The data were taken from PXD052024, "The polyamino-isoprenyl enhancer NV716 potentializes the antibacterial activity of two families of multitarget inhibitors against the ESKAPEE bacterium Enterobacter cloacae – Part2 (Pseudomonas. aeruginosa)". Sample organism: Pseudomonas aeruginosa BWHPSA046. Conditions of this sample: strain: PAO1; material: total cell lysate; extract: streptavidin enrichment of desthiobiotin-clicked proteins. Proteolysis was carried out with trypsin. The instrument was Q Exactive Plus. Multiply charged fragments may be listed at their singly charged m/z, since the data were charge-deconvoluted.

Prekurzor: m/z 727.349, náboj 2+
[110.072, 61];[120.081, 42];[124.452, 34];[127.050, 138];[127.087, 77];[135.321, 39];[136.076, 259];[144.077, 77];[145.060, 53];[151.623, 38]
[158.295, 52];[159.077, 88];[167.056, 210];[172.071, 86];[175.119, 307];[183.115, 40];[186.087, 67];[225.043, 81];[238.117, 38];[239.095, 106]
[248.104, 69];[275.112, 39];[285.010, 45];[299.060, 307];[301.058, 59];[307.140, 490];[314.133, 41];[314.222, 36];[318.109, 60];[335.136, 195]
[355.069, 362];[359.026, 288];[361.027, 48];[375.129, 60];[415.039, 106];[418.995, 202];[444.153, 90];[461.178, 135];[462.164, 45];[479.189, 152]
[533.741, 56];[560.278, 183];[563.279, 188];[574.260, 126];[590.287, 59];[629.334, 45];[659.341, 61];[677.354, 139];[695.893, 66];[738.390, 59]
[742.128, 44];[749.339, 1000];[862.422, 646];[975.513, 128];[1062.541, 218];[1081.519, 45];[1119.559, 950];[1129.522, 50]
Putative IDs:
#1 [Carbamidomethyl]-NYGSLIGESTAER | likely, 75%
#2 something else | long shot, 25%
Precursor neutral mass: 1452.683 Da
Interpreted peaks: 127.050 internal-GS-H2O; 136.076 imm(Y); 144.077 a1; 145.060 internal-GS; 172.071 b1; 175.119 y1; 307.140 a2; 318.109 b2-NH3; 335.136 b2; 375.129 b3-NH3; 461.178 b4-H2O; 462.164 b4-NH3; 479.189 b4; 560.278 y11(2+); 563.279 y5; 574.260 b5-H2O; 749.339 y7; 862.422 y8; 975.513 y9; 1062.541 y10; 1119.559 y11